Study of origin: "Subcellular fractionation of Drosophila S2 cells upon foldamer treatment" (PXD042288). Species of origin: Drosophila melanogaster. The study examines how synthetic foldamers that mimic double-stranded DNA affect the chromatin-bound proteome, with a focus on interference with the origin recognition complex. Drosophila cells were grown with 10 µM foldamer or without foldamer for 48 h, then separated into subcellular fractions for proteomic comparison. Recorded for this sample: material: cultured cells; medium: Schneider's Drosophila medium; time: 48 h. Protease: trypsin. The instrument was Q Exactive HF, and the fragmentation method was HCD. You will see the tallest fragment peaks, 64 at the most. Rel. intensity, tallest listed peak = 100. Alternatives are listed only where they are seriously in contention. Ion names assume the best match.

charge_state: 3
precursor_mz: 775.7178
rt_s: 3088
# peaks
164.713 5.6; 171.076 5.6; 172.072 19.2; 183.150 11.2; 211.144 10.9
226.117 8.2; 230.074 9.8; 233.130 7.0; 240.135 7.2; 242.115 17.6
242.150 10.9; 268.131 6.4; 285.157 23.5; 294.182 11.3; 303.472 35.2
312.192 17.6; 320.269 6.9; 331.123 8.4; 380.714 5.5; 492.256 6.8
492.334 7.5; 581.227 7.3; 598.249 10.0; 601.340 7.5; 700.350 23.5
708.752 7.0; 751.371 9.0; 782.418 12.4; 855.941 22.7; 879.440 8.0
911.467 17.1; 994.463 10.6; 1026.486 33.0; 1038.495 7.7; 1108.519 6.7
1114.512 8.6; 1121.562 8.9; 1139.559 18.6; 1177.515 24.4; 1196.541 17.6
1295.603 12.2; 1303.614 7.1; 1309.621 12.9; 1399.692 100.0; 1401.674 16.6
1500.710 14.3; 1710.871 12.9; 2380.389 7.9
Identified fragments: [(782.418, "y6"), (911.467, "y7 +E"), (1026.486, "y8 +D"), (1139.559, "y9 +L"), (1399.692, "y11 +PY"), (700.350, "y11^2+"), (1710.871, "y14 +PLT"), (855.941, "y14^2+"), (172.072, "b2 +NG"), (285.157, "b3 +I"), (1121.562, "y9-H2O"), (268.131, "b3-NH3"), (598.249, "b6-NH3"), (183.150, "internal PL-CO"), (211.144, "internal PL"), (242.150, "internal QL"), (294.182, "internal TPL-H2O"), (312.192, "internal TPL"), (331.123, "internal DNT")]
Assignment: NGIDNTPLTPYLDEEQLQHK (confidence 90%)
Modified residues: none | Monoisotopic mass: 2324.1285 Da | Mass error: +1.3 ppm | Explained intensity: 55% | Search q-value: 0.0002 | Neutral mass: 2324.132 Da | Order taken from the database: N1-G2, D4-T6, P7-T9, P10-Y11, E15-K20